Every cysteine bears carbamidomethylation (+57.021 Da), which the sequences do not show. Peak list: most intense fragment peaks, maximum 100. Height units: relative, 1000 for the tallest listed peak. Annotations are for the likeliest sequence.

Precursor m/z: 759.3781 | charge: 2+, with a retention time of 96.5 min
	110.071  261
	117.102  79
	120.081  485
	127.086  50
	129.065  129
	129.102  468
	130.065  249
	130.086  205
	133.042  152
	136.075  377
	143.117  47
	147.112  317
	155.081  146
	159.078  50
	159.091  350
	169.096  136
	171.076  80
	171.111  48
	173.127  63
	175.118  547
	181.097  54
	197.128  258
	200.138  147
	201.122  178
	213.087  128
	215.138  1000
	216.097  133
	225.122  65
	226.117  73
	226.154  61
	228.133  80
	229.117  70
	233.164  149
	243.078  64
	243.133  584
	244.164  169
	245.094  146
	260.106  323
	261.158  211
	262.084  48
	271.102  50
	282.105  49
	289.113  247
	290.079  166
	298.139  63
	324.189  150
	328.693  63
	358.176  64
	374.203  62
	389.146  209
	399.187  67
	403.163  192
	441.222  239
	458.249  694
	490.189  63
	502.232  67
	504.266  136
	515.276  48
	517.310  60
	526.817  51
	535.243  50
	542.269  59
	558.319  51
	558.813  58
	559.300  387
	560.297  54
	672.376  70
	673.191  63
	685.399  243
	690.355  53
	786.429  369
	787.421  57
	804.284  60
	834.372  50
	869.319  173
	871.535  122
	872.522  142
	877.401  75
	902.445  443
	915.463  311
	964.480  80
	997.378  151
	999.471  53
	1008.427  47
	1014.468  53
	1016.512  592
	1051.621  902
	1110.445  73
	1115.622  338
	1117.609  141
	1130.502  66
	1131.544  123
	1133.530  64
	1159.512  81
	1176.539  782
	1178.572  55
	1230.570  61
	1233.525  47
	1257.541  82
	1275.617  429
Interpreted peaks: {"y_1 +R": 175.118, "y_3 +PW": 458.249, "y_4 +T": 559.300, "y_5 +L": 672.376, "y_6 +N": 786.429, "y_7 +E": 915.463, "y_8 +T": 1016.512, "y_9 +C": 1176.539, "y_10 +V": 1275.617, "b_2 +EI": 243.133, "b_4 +VC": 502.232, "y_3-NH3": 441.222, "y_4-NH3": 542.269, "y_9-NH3": 1159.512, "b_2-H2O": 225.122, "b_3-H2O": 324.189, "a_2": 215.138, "imm(C(cam))": 133.042, "imm(W)": 159.091}
Proposed sequence: EIVCTENLTPWR (99%)
PTMs: only the fixed ones
Elemental formula: C66H104N18O21S
Mass error: +4.8 ppm
Cleavages seen: 9 of 11
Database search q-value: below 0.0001
Observed mass: 1516.742 Da
Residues the ladder does not order: E1-I2, P10-W11

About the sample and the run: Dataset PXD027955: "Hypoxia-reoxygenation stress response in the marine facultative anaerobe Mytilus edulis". Origin (species): Mytilus edulis. The sample: material: digestive gland mitochondria; extract: phosphoprotein enrichment; treatment: normoxic control. Protein digestion was performed with trypsin. MS/MS acquired on Q Exactive.